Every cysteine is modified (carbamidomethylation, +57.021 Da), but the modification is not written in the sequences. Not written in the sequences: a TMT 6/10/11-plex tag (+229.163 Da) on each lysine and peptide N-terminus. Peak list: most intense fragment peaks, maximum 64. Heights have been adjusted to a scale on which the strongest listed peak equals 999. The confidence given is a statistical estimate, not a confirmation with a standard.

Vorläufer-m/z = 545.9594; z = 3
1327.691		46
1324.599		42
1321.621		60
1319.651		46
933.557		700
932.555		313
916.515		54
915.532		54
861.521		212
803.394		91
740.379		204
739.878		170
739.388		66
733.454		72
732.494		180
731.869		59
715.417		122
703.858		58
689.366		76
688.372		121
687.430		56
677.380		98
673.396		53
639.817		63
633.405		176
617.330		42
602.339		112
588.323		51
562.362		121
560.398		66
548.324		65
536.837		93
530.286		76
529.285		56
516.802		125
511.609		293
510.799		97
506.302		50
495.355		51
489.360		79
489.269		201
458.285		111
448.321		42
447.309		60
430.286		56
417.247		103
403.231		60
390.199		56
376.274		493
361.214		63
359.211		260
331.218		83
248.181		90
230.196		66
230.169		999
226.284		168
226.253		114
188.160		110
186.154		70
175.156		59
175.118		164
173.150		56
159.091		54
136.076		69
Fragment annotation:
* 376.274 = y1 +K
* 562.362 = y2 +W
* 677.380 = y3 +D
* 417.247 = y4^2 +R
* 361.214 = b1 +M
* 489.269 = b2 +Q
* 617.330 = b3 +Q
* 688.372 = b4 +A
* 803.394 = b5 +D
* 159.091 = imm(W)
* 230.169 = cleaved tag
Top hit: MQQADRDWK
Confidence: 0.99
Competing matches: none
Monoisotopic mass: 1634.8605 Da | Intensity explained: 29% | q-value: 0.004 | Organism: Homo sapiens | Stretches of unproven order: none

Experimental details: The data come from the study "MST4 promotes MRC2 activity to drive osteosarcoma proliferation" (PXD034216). The material is from Homo sapiens. Conditions of this sample: strain: SaOS-2; material: osteosarcoma cells; tmt mix: MST4 overexpression and empty vector control, three replicates each. Protein digestion was performed with trypsin. Fragmentation was carried out by HCD, with Orbitrap Fusion as the instrument.